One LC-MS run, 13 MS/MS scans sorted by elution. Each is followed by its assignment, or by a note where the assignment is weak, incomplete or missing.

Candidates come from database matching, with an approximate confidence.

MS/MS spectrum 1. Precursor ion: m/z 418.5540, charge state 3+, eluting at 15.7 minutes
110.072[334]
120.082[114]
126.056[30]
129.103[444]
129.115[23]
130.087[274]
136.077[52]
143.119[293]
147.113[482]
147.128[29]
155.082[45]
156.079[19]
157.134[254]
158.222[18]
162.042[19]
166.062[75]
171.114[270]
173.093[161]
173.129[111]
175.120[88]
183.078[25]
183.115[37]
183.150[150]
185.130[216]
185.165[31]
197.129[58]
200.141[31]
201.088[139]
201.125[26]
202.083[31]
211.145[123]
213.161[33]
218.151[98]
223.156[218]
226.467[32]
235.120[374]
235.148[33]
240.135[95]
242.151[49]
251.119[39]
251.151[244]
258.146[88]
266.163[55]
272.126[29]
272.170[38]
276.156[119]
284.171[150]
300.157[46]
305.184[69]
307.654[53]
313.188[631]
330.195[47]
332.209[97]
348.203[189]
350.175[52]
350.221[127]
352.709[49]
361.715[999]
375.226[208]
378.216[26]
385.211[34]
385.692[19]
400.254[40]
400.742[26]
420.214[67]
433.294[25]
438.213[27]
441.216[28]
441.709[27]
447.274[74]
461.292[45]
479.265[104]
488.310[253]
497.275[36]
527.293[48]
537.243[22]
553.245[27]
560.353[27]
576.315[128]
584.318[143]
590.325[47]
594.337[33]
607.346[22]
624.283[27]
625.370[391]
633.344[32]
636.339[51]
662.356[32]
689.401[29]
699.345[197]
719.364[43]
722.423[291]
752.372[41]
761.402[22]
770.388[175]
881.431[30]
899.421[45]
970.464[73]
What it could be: {"LAVAEAN(+0.98)GSGVHK": "99%"}
Modifications: deamidation on N7 | Chemical formula: C53H88N16O19 | Calculated mass: 1252.6412 Da | Precursor error: -0.8 ppm
Peak assignments:
147.113 y1 +K
284.171 y2 +H
527.293 y5 +SGV
584.318 y6 +G
699.345 y7 +N(+0.98)
350.175 y7 2+
770.388 y8 +A
385.692 y8 2+
899.421 y9 +E
970.464 y10 +A
185.130 b2 +LA
129.103 y1-H2O
130.087 y1-NH3
266.163 y2-H2O
752.372 y8-H2O
441.216 y9-H2O 2+
441.709 y9-NH3 2+
157.134 a2
202.083 int. GSG
242.151 int. AVA
272.126 int. AEA
300.157 int. VAE
110.072 immonium H

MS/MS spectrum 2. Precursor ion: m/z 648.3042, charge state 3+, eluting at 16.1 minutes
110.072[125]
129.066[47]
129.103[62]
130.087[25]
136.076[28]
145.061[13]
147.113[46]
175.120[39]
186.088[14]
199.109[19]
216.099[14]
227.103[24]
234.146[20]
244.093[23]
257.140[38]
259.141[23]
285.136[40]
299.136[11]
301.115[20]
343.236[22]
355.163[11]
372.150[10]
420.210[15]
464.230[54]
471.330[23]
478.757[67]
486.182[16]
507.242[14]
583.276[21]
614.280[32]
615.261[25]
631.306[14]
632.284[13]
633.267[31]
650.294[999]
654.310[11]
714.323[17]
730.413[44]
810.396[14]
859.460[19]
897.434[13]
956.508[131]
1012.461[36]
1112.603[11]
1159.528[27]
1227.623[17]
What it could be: {"GAGDASGAEN(+0.98)GVPESGDKPVK": "98%"}
Modifications: deamidation on N10 | Chemical formula: C79H127N23O34 | Calculated mass: 1941.8916 Da | Precursor error: -0.4 ppm
Peak assignments:
147.113 y1 +K
343.236 y3 +PV
471.330 y4 +K
730.413 y7 +SGD
859.460 y8 +E
956.508 y9 +P
478.757 y9 2+
1112.603 y11 +GV
1227.623 y12 +N(+0.98)
129.066 b2 +GA
186.088 b3 +G
301.115 b4 +D
372.150 b5 +A
129.103 y1-H2O
130.087 y1-NH3
216.099 int. ASG
244.093 int. AGD
486.182 int. PESGD
614.280 int. PESGDK

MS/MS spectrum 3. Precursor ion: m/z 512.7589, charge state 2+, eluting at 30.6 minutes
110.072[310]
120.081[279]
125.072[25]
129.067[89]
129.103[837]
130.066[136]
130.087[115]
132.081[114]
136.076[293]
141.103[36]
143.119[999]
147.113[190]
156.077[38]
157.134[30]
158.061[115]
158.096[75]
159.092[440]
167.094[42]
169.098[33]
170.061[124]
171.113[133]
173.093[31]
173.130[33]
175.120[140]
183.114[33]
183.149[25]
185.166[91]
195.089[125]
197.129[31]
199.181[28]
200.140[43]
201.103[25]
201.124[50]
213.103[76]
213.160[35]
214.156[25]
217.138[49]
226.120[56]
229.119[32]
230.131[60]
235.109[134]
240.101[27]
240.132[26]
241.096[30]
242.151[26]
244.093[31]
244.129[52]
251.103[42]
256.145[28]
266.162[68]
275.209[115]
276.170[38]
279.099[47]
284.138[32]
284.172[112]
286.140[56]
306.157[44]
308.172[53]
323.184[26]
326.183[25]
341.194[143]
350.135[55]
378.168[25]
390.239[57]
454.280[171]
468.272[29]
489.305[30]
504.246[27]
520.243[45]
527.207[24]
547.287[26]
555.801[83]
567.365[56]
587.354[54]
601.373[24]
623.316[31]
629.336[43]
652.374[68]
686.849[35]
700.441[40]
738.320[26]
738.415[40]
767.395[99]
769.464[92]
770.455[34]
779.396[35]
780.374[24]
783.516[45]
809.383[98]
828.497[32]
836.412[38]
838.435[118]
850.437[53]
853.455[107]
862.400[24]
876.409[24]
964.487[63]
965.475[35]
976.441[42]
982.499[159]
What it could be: {"WADYVDKK": "98%"}
Modifications: none | Chemical formula: C48H69N11O14 | Calculated mass: 1023.5025 Da | Precursor error: +0.7 ppm | Termini: one end was not made by the enzyme
Peak assignments:
147.113 y1 +K
275.209 y2 +K
390.239 y3 +D
489.305 y4 +V
652.374 y5 +Y
767.395 y6 +D
838.435 y7 +A
129.103 y1-H2O
130.087 y1-NH3
230.131 a2
504.246 precursor-NH3 2+
136.076 immonium Y
159.092 immonium W

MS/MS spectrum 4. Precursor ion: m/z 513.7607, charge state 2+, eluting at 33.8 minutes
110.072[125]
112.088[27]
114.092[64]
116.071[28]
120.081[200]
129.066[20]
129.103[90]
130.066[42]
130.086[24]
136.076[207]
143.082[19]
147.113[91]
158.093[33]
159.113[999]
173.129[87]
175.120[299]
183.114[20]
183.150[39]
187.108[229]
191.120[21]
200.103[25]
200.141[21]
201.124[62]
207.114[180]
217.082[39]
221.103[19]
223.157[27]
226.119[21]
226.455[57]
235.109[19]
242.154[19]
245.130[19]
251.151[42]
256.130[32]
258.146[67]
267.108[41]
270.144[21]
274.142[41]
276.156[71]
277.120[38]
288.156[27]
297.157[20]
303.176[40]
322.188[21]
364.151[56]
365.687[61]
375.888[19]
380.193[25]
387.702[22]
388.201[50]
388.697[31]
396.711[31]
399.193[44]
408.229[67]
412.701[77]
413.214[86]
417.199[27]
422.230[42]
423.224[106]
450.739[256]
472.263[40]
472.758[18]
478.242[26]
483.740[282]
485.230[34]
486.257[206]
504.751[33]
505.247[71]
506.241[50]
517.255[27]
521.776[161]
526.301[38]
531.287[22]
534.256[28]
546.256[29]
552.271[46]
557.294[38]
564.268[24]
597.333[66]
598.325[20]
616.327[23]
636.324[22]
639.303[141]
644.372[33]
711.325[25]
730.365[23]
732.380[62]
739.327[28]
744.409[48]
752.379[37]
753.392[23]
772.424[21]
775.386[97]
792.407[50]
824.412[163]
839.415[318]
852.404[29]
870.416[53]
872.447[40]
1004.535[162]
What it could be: {"SVSLSEFEK picked at isotope +1": "99%"}
Modifications: none | Chemical formula: C45H72N10O17 | Calculated mass: 1024.5077 Da
Peak assignments:
147.113 y1 +K
276.156 y2 +E
423.224 y3 +F
552.271 y4 +E
639.303 y5 +S
752.379 y6 +L
839.415 y7 +S
187.108 b2 +SV
274.142 b3 +S
129.103 y1-H2O
130.086 y1-NH3
258.146 y2-H2O
534.256 y4-H2O
256.130 b3-H2O
159.113 a2
504.751 precursor-NH3 2+
270.144 int. SLS-H2O
288.156 int. SLS
364.151 int. SEF
417.199 int. SLSE
120.081 immonium F

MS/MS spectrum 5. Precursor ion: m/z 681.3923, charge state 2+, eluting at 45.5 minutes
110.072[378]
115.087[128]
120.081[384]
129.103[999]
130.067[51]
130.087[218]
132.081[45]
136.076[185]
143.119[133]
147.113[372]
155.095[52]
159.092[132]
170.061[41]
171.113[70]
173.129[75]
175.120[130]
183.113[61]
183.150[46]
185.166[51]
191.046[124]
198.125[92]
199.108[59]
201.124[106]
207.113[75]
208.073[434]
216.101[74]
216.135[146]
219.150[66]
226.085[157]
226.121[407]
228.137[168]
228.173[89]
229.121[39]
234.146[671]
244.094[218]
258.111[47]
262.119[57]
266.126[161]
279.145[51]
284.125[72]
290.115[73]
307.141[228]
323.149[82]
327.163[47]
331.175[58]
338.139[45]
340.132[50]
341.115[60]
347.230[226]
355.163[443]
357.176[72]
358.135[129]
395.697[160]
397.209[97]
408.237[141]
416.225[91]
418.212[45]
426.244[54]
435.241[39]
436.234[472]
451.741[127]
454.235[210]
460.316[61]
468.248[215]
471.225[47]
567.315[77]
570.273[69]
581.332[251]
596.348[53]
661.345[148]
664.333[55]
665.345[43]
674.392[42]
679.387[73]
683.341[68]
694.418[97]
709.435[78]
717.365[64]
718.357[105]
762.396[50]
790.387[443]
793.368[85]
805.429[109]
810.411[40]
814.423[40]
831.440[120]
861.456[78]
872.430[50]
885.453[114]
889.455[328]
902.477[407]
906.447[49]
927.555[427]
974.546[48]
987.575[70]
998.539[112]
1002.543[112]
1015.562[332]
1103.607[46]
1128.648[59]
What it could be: no confident match

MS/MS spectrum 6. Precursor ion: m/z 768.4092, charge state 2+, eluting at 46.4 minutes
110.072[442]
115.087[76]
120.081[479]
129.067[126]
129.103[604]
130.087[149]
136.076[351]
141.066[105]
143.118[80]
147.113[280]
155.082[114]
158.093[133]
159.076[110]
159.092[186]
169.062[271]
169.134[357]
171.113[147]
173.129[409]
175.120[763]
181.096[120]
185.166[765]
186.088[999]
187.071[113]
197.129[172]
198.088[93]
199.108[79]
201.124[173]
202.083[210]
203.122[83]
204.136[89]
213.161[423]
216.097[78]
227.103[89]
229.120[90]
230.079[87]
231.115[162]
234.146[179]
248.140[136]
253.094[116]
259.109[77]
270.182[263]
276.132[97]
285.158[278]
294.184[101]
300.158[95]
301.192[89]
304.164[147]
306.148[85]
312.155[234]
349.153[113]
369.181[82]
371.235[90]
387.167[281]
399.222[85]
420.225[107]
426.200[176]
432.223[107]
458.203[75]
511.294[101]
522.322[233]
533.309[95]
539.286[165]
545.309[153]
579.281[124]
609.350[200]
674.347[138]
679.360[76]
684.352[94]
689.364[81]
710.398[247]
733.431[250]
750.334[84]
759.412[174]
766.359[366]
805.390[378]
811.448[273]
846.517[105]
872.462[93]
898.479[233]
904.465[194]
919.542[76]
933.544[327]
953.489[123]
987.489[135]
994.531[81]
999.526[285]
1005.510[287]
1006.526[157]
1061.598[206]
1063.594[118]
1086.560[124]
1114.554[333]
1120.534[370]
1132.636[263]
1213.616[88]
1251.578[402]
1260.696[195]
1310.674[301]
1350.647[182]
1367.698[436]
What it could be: {"QFQAQSISIITGSR": "99%"}
Modifications: none | Chemical formula: C66H110N20O22 | Calculated mass: 1534.8104 Da | Precursor error: -4.2 ppm
Peak assignments:
175.120 y1 +R
420.225 y4 +TGS
533.309 y5 +I
733.431 y7 +SI
846.517 y8 +I
933.544 y9 +S
1061.598 y10 +Q
1132.636 y11 +A
1260.696 y12 +Q
276.132 b2 +QF
158.093 y1-NH3
259.109 b2-NH3
387.167 b3-NH3
458.203 b4-NH3
248.140 a2
759.412 precursor-H2O 2+
120.081 immonium F

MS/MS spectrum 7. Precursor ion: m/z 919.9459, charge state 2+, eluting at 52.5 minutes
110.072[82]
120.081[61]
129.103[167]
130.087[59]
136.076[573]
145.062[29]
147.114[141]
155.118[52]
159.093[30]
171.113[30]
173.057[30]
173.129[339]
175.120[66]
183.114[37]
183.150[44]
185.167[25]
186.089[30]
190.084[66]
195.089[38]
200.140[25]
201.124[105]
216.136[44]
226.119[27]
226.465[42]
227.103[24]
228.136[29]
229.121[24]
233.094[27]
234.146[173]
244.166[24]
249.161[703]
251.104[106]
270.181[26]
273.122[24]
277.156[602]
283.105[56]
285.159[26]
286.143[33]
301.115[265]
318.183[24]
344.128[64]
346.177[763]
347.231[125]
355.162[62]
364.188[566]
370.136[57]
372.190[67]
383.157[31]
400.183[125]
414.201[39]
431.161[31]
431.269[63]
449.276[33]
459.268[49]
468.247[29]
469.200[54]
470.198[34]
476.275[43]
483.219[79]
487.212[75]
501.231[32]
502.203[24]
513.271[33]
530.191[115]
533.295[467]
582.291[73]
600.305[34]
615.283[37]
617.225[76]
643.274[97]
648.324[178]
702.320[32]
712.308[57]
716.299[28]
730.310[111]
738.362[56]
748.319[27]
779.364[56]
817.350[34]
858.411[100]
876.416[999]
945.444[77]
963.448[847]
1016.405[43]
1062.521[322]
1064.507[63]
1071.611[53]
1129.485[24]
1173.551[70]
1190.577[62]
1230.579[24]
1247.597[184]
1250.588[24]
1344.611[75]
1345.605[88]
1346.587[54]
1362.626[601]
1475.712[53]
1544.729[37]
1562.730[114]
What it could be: {"LYSIN(+0.98)GQVSPMDGELSK": "99%"}
Modifications: deamidation on N5 | Chemical formula: C79H127N19O29S | Calculated mass: 1837.8768 Da | Precursor error: +0.3 ppm
Peak assignments:
147.114 y1 +K
234.146 y2 +S
347.231 y3 +L
476.275 y4 +E
533.295 y5 +G
648.324 y6 +D
779.364 y7 +M
876.416 y8 +P
963.448 y9 +S
1062.521 y10 +V
1190.577 y11 +Q
1247.597 y12 +G
1362.626 y13 +N(+0.98)
1475.712 y14 +I
738.362 y14 2+
1562.730 y15 +S
277.156 b2 +LY
364.188 b3 +S
129.103 y1-H2O
130.087 y1-NH3
216.136 y2-H2O
858.411 y8-H2O
945.444 y9-H2O
1230.579 y12-NH3
1344.611 y13-H2O
1544.729 y15-H2O
346.177 b3-H2O
1345.605 b13-H2O
1346.587 b13-NH3
249.161 a2
145.062 int. N(+0.98)G-CO
173.057 int. N(+0.98)G
173.129 int. SI-CO
183.114 int. SI-H2O
186.089 int. GQ
200.140 int. QV-CO
201.124 int. SI
228.136 int. QV
229.121 int. IN(+0.98)
233.094 int. YS-H2O
251.104 int. YS
285.159 int. GQV
286.143 int. IN(+0.98)G
301.115 int. N(+0.98)GQ
344.128 int. PMD
372.190 int. GQVS
400.183 int. N(+0.98)GQV
414.201 int. IN(+0.98)GQ
431.161 int. SPMD
530.191 int. PMDGE
643.274 int. PMDGEL
136.076 immonium Y

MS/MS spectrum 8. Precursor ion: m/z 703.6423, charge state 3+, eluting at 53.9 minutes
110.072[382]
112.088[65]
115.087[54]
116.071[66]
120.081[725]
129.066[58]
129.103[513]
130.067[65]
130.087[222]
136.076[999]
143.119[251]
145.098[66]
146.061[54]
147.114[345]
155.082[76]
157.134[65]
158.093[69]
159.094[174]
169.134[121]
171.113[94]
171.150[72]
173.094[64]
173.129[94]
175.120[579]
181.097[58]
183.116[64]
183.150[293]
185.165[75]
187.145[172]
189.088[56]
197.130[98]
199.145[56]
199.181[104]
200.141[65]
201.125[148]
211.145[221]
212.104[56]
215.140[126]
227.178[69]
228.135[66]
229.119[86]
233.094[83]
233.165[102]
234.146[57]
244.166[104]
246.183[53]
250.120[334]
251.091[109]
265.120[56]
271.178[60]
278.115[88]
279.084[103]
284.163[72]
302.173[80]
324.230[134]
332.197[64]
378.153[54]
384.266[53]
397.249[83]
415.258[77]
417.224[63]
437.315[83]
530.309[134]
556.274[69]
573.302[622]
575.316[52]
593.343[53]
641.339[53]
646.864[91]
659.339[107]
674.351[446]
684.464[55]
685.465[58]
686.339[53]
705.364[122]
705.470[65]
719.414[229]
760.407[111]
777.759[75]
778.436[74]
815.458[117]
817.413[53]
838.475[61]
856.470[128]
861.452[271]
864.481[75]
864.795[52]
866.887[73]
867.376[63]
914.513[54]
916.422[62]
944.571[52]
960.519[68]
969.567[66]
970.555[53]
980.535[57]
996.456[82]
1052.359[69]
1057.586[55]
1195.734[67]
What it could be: {"NYVDMDEYPVTTELQNR + a sodium ion in place of a proton (+21.982 Da) (site open)": "90%"}
Peak assignments:
175.120 y1 +R
417.224 y3 +QN
530.309 y4 +L
659.339 y5 +E
760.407 y6 +T
861.452 y7 +T
960.519 y8 +V
1057.586 y9 +P
686.339 y11 2+ +E(+21.98)Y
866.887 y14 2+ +DMD
916.422 y15 2+ +V
278.115 b2 +NY
1052.359 b8
158.093 y1-NH3
641.339 y5-H2O
250.120 a2
284.163 int. VTT-H2O
302.173 int. VTT
112.088 immonium R-NH3
136.076 immonium Y

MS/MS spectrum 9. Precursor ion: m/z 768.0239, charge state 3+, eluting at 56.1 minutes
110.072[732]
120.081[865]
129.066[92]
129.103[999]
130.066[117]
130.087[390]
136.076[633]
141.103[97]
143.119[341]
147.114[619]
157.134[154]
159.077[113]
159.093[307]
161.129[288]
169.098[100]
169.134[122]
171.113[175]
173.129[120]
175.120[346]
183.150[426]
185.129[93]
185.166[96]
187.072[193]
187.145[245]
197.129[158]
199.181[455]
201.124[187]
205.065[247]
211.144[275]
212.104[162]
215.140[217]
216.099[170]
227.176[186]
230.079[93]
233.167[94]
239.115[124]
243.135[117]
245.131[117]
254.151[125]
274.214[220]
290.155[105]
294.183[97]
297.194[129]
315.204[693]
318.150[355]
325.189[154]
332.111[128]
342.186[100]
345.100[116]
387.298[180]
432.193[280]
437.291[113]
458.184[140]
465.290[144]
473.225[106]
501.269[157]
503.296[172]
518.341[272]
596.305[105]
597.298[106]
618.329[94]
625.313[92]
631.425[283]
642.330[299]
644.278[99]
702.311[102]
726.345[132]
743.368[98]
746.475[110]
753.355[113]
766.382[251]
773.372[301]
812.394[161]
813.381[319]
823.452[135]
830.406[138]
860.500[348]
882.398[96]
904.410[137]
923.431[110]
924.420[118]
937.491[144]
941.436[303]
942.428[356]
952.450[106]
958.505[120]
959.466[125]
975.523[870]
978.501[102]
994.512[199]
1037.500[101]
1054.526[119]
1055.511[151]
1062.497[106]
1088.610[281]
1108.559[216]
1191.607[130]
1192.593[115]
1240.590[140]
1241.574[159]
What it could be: {"M(+15.99)GINPIMMSAGELE(-18.01)SGNAGEPAK": "75%", "M(+15.99)GINPIMMSAGELES(-18.01)GNAGEPAK": "15%"}
The fragments leave the site open.
Peak assignments for the first candidate:
147.114 y1 +K
315.204 y3 +PA
501.269 y5 +GE
743.368 y8 +GNA
830.406 y9 +S
941.436 y10 +E(-18.01)
1054.526 y11 +L
1240.590 y13 +GE
205.065 b2 +M(+15.99)G
318.150 b3 +I
432.193 b4 +N
642.330 b6 +PI
773.372 b7 +M
904.410 b8 +M
129.103 y1-H2O
130.087 y1-NH3
201.124 y2-NH3
297.194 y3-H2O
726.345 y8-NH3
812.394 y9-H2O
813.381 y9-NH3
923.431 y10-H2O
1037.500 y11-NH3
254.151 b3-CH4SO
1055.511 b11-CH4SO
290.155 a3
216.099 int. SAG
325.189 int. INP
342.186 int. PIM
473.225 int. PIMM

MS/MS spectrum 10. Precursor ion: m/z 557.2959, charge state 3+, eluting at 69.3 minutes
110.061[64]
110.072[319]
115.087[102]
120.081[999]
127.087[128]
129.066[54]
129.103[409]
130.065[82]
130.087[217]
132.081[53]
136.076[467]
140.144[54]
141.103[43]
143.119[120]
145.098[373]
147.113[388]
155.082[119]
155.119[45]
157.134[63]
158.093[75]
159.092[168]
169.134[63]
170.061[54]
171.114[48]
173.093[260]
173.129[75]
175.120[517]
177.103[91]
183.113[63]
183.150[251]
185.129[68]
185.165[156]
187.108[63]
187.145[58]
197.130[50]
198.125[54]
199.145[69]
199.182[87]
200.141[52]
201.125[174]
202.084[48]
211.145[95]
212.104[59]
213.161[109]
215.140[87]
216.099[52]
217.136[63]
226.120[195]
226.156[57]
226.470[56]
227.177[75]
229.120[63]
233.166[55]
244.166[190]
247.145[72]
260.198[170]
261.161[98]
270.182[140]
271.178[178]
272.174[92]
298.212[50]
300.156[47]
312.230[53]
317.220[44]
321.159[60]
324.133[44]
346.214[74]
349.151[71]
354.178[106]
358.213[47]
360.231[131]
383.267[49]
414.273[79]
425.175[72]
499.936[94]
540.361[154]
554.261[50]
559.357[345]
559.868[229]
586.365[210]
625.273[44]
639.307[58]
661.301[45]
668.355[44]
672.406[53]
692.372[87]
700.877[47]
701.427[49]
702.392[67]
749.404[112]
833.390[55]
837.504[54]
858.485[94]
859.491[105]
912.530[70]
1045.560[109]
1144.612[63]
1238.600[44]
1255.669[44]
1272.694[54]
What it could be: {"ATPQQVADYTLSLLK and a sodium ion in place of a proton (+21.982 Da), position not fixed by the fragments": "90%"}
Peak assignments:
147.113 y1 +K
260.198 y2 +L
187.145 y3 2+ +L
1045.560 y9
1272.694 y11 +QV
700.877 y12 2+ +Q
749.404 y13 2+ +P
499.936 y13 3+
173.093 b2 +AT
129.103 y1-H2O
130.087 y1-NH3
1255.669 y11-NH3
155.082 b2-H2O
145.098 a2
354.178 int. PQQ
136.076 immonium Y

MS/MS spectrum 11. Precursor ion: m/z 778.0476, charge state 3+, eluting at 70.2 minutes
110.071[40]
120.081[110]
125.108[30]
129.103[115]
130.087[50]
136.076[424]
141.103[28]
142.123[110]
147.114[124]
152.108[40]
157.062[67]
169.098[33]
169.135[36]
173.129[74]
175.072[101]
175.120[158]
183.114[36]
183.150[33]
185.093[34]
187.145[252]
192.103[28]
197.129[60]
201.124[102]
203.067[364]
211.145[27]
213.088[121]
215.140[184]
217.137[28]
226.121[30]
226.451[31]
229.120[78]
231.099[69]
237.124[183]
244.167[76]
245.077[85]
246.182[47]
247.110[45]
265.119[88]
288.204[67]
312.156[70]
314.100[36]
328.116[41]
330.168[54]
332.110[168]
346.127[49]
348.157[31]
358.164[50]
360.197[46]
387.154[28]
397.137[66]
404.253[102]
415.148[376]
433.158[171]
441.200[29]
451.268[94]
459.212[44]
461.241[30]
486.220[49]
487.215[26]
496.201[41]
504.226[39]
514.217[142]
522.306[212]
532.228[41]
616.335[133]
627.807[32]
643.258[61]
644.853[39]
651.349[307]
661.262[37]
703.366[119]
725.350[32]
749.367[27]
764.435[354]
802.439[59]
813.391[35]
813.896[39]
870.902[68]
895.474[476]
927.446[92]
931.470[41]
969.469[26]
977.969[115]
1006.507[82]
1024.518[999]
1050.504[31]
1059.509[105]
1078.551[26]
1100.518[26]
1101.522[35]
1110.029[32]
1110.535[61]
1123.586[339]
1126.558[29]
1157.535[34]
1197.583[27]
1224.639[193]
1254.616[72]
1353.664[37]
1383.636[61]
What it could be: {"LTYTLDEIEGPFEVSPDGTVK, carrying a sodium ion in place of a proton (+21.982 Da) at an undetermined site": "90%"}
Peak assignments:
147.114 y1 +K
246.182 y2 +V
404.253 y4 +GT
616.335 y6 +PD
703.366 y7 +S
802.439 y8 +V
1100.518 y10 +FE(+21.98)
1197.583 y11 +P
1254.616 y12 +G
627.807 y12 2+
1383.636 y13 +E
813.391 y15 2+ +EI
870.902 y16 2+ +D
927.446 y17 2+ +L
977.969 y18 2+ +T
1059.509 y19 2+ +Y
1110.029 y20 2+ +T
215.140 b2 +LT
1078.551 b9
129.103 y1-H2O
130.087 y1-NH3
969.469 y18-NH3 2+
1050.504 y19-H2O 2+
1101.522 y20-NH3 2+
197.129 b2-H2O
360.197 b3-H2O
461.241 b4-H2O
931.470 b8-H2O
187.145 a2
312.156 int. TLD-H2O
330.168 int. TLD
358.164 int. LDE
459.212 int. TLDE
120.081 immonium F
136.076 immonium Y
813.896 y15 2+ iso1
1110.535 y20 2+ iso1

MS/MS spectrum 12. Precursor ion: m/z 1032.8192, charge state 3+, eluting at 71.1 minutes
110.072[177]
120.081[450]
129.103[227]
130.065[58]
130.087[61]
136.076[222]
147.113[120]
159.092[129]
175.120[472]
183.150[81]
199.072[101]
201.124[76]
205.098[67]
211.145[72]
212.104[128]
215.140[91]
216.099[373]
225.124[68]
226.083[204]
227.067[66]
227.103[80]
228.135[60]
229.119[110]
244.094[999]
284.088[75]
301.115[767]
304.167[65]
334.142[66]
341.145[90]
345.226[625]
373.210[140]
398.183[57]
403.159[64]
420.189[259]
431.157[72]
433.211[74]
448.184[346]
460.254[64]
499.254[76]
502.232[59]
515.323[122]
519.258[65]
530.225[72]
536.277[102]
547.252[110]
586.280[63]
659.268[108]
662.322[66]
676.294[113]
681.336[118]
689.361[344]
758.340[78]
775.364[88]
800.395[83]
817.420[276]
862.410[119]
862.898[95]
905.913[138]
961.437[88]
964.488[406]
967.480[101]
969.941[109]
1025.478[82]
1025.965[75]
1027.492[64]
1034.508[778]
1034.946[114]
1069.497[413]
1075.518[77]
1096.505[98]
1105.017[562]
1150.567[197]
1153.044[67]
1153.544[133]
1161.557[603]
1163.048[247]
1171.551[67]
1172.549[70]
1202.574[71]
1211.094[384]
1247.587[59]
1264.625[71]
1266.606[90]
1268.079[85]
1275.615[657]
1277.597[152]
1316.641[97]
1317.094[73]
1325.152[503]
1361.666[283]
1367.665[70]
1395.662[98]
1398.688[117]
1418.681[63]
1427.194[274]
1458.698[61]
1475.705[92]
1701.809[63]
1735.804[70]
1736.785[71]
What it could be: no peptide assigned

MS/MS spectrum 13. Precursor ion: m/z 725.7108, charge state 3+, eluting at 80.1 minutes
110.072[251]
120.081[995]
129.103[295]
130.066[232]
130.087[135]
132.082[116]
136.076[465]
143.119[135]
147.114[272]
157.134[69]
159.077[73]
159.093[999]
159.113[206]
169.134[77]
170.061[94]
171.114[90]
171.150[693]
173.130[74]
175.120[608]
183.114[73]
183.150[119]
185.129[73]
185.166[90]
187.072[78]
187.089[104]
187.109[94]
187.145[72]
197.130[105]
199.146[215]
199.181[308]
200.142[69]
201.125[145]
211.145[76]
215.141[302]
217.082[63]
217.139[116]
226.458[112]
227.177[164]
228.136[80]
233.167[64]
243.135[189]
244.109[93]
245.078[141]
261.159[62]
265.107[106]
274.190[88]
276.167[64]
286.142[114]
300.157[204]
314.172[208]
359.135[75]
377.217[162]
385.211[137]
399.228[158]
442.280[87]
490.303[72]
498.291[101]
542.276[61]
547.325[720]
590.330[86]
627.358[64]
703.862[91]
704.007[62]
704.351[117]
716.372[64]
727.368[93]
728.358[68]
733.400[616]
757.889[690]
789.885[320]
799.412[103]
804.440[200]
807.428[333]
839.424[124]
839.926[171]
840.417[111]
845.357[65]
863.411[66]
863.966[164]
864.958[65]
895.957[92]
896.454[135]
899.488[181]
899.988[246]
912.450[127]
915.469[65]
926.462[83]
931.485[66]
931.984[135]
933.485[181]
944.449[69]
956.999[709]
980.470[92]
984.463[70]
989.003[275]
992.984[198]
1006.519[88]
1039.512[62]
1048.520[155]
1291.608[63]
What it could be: none found

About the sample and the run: Digested with trypsin. Fragmentation method: HCD.